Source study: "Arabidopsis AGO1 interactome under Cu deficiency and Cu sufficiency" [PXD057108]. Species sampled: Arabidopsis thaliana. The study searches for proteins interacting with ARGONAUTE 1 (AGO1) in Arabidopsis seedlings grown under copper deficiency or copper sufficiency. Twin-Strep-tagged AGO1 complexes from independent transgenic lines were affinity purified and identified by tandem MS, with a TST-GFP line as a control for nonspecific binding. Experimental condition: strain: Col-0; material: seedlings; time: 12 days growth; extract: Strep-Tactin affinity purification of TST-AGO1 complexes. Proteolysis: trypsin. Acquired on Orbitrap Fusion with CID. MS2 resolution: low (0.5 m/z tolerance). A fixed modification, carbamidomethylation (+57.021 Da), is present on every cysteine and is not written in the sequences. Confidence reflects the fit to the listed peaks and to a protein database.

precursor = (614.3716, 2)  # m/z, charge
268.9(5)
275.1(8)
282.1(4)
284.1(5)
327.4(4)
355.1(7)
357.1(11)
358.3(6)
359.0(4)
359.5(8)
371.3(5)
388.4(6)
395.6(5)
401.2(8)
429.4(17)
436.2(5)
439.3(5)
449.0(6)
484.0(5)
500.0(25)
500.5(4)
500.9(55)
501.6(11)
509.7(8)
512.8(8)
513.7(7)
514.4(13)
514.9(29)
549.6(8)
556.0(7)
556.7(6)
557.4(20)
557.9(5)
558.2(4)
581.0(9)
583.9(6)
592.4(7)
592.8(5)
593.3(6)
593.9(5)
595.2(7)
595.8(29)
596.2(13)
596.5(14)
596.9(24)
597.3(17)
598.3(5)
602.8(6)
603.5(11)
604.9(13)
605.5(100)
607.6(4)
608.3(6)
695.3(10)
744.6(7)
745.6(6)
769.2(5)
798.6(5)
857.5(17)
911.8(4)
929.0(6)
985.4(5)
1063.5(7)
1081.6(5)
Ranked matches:
#1 EAVAIKEAVAVK	firm
PTMs: none | Monoisotopic mass: 1226.7234 Da | Mass error: +4.2 ppm | Matched intensity: 23% | Bonds covered: 2 of 11 | Precursor neutral mass: 1226.729 Da
Ions assigned:
268.9(5) "?"
275.1(8) "?"
282.1(4) "b3-H2O"
284.1(5) "?"
327.4(4) "?"
355.1(7) "?"
357.1(11) "?"
358.3(6) "?"
359.0(4) "?"
359.5(8) "?"
371.3(5) "b4"
388.4(6) "?"
395.6(5) "?"
401.2(8) "?"
429.4(17) "y8^2"
436.2(5) "?"
439.3(5) "?"
449.0(6) "?"
484.0(5) "?"
500.0(25) "?"
500.5(4) "?"
500.9(55) "?"
501.6(11) "?"
509.7(8) "?"
512.8(8) "?"
513.7(7) "?"
514.4(13) "y10^2"
514.9(29) "?"
549.6(8) "?"
556.0(7) "?"
556.7(6) "?"
557.4(20) "?"
557.9(5) "?"
558.2(4) "?"
581.0(9) "?"
583.9(6) "?"
592.4(7) "?"
592.8(5) "?"
593.3(6) "?"
593.9(5) "?"
595.2(7) "?"
595.8(29) "?"
596.2(13) "?"
596.5(14) "?"
596.9(24) "?"
597.3(17) "?"
598.3(5) "?"
602.8(6) "?"
603.5(11) "?"
604.9(13) "?"
605.5(100) "precursor-H2O^2"
607.6(4) "?"
608.3(6) "?"
695.3(10) "?"
744.6(7) "?"
745.6(6) "?"
769.2(5) "?"
798.6(5) "?"
857.5(17) "y8"
911.8(4) "?"
929.0(6) "?"
985.4(5) "?"
1063.5(7) "b11-H2O"
1081.6(5) "?"